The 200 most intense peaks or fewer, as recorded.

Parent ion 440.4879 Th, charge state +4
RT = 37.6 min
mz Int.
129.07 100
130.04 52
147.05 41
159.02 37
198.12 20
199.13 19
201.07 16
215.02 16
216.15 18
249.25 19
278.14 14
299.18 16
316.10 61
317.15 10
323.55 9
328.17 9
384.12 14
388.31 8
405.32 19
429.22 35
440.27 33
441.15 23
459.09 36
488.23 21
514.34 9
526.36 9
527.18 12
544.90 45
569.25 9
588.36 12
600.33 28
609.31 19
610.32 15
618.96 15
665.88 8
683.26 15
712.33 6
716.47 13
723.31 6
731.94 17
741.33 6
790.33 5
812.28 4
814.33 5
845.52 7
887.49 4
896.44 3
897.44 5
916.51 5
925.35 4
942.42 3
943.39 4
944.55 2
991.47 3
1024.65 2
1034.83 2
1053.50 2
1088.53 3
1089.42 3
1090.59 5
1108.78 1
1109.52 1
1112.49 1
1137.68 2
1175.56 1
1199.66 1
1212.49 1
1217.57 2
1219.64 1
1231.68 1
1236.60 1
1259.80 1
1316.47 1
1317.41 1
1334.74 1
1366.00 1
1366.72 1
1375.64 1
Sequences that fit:
- WELIEGDAEKEALKK (0.99)
PTMs: none | Molecular formula: C79H127N19O26 | Error: +1.4 ppm | Share of listed intensity explained: 48% | Backbone bonds with an ion: 10 of 14 | Precursor neutral mass: 1757.922 Da
Peak assignments: 129.07 -> y1-H2O, 147.05 -> y1, 159.02 -> imm W, 316.10 -> b2, 388.31 -> y3, 429.22 -> b3, 459.09 -> y4 or y8^2, 514.34 -> a4, 544.90 -> y10^2, 588.36 -> y5, 600.33 -> y11-H2O^2, 609.31 -> y11^2, 665.88 -> y12^2, 716.47 -> y6, 845.52 -> y7, 896.44 -> b8-H2O, 916.51 -> y8, 1088.53 -> y10, 1217.57 -> y11

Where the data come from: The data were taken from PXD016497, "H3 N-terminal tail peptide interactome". The analysed material came from Xenopus laevis. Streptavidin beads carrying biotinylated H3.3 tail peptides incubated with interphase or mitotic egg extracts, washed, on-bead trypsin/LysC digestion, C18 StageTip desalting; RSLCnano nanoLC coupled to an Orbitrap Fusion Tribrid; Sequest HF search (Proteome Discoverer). Recorded for this sample: material: egg extract; extract: biotinylated H3.3 N-terminal tail peptide pull-down, streptavidin beads. Protease: trypsin. Ions fragmented via HCD. Fragment masses are of low resolution, good to about 0.5 m/z.